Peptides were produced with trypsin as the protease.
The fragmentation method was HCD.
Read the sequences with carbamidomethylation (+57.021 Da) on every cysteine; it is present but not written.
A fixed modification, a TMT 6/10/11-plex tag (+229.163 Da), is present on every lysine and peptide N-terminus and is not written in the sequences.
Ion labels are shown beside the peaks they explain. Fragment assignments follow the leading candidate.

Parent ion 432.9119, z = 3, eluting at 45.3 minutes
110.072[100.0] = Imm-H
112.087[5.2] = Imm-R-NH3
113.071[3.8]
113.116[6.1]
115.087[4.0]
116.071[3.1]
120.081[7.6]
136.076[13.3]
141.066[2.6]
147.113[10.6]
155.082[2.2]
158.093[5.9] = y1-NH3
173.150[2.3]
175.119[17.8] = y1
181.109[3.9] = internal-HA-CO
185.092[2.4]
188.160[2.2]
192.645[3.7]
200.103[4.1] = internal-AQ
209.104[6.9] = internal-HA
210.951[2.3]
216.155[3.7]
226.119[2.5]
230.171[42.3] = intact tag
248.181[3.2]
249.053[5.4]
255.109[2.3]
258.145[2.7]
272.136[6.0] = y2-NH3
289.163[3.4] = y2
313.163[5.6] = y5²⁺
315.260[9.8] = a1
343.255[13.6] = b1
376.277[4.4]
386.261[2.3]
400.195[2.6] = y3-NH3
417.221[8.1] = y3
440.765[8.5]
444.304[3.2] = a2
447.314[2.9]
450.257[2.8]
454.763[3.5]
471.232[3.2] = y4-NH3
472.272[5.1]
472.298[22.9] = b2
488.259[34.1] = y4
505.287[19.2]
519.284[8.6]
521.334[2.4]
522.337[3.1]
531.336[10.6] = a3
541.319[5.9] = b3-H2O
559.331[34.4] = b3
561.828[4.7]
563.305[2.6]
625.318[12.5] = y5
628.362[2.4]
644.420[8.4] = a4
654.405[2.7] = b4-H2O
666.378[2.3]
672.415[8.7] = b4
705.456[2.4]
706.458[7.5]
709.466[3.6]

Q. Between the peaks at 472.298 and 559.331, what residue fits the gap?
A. Peak-to-peak difference 87.033; matches serine (S), residue mass 87.032.

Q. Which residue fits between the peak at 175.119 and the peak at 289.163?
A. The gap equals 114.044 and corresponds to asparagine (N), which has a residue mass of 114.043.

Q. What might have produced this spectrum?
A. IESIHAQNR, probability 0.99

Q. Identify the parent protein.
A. GH21176p (Hyccin, Q7K1C5), residues 166 to 174.

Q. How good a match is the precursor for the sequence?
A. theoretical_mz=432.9122; error=-0.8 ppm.